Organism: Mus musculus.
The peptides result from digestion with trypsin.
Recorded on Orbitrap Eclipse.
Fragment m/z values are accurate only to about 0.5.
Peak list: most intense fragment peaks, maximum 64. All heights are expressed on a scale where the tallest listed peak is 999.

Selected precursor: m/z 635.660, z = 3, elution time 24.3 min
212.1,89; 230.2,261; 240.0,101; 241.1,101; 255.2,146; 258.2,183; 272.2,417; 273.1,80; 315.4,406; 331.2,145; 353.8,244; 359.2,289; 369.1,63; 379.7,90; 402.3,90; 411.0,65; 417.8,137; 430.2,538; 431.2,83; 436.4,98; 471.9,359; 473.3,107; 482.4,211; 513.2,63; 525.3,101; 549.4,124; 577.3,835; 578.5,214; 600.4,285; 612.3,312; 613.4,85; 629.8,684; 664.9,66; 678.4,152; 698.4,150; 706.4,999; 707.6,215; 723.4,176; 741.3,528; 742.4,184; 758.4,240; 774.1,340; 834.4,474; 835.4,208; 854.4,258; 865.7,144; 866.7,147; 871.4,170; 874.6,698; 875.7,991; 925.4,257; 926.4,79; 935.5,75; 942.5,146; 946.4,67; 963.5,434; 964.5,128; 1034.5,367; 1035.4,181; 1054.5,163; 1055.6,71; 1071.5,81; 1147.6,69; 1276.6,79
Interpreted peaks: 272.2 y2 +PR | 758.4 y6 | 379.7 y6^2 | 871.4 y7 +I | 436.4 y7^2 | 942.5 y8 +A | 471.9 y8^2 | 1071.5 y9 +E | 600.4 y10^2 +Q | 664.9 y11^2 +E | 774.1 y13^2 +AF | 359.2 b1 +[TMT6plex]-E | 430.2 b2 +A | 577.3 b3 +F | 706.4 b4 +E | 353.8 b4^2 | 834.4 b5 +Q | 417.8 b5^2 | 963.5 b6 +E | 482.4 b6^2 | 1034.5 b7 +A | 1147.6 b8 +I | 1276.6 b9 +E | 255.2 y2-17 | 525.3 y4-17 | 612.3 y5-17 | 741.3 y6-17 | 854.4 y7-17 | 925.4 y8-17 | 1054.5 y9-17 | 946.4 b6-17 | 331.2 a1 | 402.3 a2 | 549.4 a3 | 678.4 a4 | 935.5 a6 | 431.2 b2 M+1 | 578.5 b3 M+1 | 613.4 y5-17 M+1 | 707.6 b4 M+1 | 742.4 y6-17 M+1 | 835.4 b5 M+1 | 926.4 y8-17 M+1 | 964.5 b6 M+1 | 1035.4 b7 M+1 | 1055.6 y9-17 M+1
ID: [TMT6plex]-EAFEQEAIESNRPR
Probability correct: 0.99
Alternatives: none
Modified residues: a TMT 6/10/11-plex tag on the N-terminus; Chemical formula: C78[13C]4H130N23[15N]O28; Explained intensity: 71%; Measured neutral mass: 1903.958 Da